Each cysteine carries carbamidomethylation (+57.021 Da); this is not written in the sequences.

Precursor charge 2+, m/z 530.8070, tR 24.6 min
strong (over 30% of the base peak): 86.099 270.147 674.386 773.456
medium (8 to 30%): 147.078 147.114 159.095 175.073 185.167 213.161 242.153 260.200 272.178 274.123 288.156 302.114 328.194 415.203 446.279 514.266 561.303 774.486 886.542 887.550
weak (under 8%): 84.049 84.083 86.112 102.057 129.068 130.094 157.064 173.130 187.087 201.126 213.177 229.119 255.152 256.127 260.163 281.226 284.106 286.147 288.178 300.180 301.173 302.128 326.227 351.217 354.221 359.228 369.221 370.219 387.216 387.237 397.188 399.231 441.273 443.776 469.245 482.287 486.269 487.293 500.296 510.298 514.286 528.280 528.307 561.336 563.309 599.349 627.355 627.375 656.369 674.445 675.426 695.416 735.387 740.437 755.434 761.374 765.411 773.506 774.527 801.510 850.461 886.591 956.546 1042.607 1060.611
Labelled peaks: y1 at 147.114; y2 at 260.200; y3 at 446.279; y4 at 561.303; y5 at 674.386; y6 at 773.456; y6²⁺ at 387.237; y7 at 886.542; y7²⁺ at 443.776; y8²⁺ at 487.293; b2 at 175.073; b3 at 288.156; y5-H2O at 656.369; y6-H2O at 755.434; y8-NH3 at 956.546; b2-H2O at 157.064; b3-H2O at 270.147; b4-H2O at 369.221; a2 at 147.078; a3 at 260.163; precursor at 1060.611; internal SI-CO at 173.130; internal IV-CO at 185.167; internal SI at 201.126; internal IV at 213.161; internal ID at 229.119; internal DW at 302.114; internal IDW at 415.203; internal IVID at 441.273; internal VIDW at 514.266; immonium L/I at 86.099; immonium W at 159.095
Match: SSIVIDWIK
Posterior probability: 99%
Runners-up: none
Modified residues: none
Matched intensity: 71%
Bond coverage: 8 of 8
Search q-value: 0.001
Species: Schistosoma haematobium
Observed mass: 1059.599 Da
Order taken from the database: none

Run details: Taxonomy: Schistosoma haematobium. First in-depth proteomic characterisation of Schistosoma haematobium extracts that interact with the host: adult excretory/secretory products, adult tegument, egg excretory/secretory products and soluble egg antigens. Adult ES, tegument and egg ES were fractionated by OFFGEL electrophoresis into 24 fractions per replicate, while soluble egg antigen samples were digested in solution; numbers of replicates differ between extracts. Sample details: run type: fraction series; strain: Egyptian strain; extract: OFFGEL fraction, trypsin digest; fraction: 9. The enzyme used for digestion was trypsin. Recorded on TripleTOF 5600.